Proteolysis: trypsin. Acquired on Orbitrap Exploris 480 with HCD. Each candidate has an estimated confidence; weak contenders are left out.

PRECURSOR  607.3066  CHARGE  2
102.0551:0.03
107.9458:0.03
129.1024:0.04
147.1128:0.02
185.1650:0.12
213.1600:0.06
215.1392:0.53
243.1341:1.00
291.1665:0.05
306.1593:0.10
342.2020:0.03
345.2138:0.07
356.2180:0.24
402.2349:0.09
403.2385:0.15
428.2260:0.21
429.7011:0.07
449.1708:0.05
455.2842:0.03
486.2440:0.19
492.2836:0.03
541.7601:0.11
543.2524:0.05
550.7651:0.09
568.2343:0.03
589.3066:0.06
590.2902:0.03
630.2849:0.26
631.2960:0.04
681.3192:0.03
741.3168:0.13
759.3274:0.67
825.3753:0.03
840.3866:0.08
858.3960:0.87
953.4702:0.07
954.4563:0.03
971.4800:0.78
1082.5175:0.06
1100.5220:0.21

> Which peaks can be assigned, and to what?
102.06: imm. E, 129.10: y1-H2O, 147.11: y1, 185.17: IV-CO internal, 213.16: IV internal, 215.14: a2, 243.13: b2, 291.17: y3, 342.20: EIV internal, 356.22: b3, 428.23: y4, 429.70: y8++, 455.28: b4, 486.24: y9++, 541.76: y10-H2O++, 543.25: y5, 550.77: y10++, 630.28: y6, 741.32: y7-H2O, 759.33: y7, 840.39: y8-H2O, 858.40: y8, 953.47: y9-H2O, 954.46: y9-NH3, 971.48: y9, 1082.52: y10-H2O, 1100.52: y10

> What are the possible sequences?
IEIVESDHGSK
Estimated probability: 0.99

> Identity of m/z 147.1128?
The ion at m/z 147.1128 is y1, corresponding to the last residue (K), charge 1+.